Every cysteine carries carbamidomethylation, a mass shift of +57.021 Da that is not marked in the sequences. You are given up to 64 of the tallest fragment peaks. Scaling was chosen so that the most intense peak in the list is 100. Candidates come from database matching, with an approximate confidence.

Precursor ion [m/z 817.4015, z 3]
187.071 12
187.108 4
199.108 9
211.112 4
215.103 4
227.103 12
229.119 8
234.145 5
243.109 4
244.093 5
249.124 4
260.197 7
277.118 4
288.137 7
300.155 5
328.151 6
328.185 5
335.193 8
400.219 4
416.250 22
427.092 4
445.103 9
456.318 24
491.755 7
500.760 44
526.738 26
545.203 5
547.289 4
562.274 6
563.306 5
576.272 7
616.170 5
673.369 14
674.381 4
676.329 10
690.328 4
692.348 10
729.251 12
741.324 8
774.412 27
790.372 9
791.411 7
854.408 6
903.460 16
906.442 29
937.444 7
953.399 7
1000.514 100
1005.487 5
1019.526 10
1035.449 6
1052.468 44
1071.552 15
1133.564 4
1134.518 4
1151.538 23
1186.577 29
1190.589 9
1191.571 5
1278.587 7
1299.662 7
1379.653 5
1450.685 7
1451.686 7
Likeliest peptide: VGDKFENFDVLDAPETGCPVLK [near certain, 99%]
Modifications: only the fixed ones
Chemical formula: C109H168N26O36S
Monoisotopic mass: 2449.1835 Da
Mass error: -0.3 ppm
Matched intensity: 73%
Backbone bonds with an ion: 15 of 21
Source protein: Slr0001 protein (slr0001, Q55660)
Residues: 90-111
Order not fixed by the main ion series: V1-K4, G17-C18, P19-V20, L21-K22
Fragment matches:
187.071  int DA
187.108  int DV-28
199.108  int PE-28
215.103  int DV
227.103  int PE
229.119  int LD
244.093  int EN
249.124  int FE-28
260.197  y2
277.118  int FE
300.155  int LDA
328.151  int PET
328.185  int DVL
400.219  b4
456.318  y4
491.755  y9-18^2
500.760  y9^2
526.738  b9^2
545.203  int PETGC
547.289  b5
576.272  b10^2
673.369  y6
676.329  b6
690.328  b12^2
774.412  y7
790.372  b7
903.460  y8
937.444  b8
1000.514  y9
1035.449  b9-17
1052.468  b9
1071.552  y10
1134.518  b10-17
1151.538  b10
1186.577  y11
1299.662  y12
1379.653  b12
1450.685  b13
1451.686  b13 M+1

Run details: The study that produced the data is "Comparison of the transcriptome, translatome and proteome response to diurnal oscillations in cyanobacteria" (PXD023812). The sample was sourced from Synechocystis sp. PCC 6803 substr. GT-I. Sample conditions: strain: PCC 6803 substrain GT-I; material: cells; medium: BG-11; setting: turbidostat photobioreactor, artificial day-night light regime, 7% CO2. Digestion of the proteins employed trypsin. Acquisition: HCD on Q Exactive HF.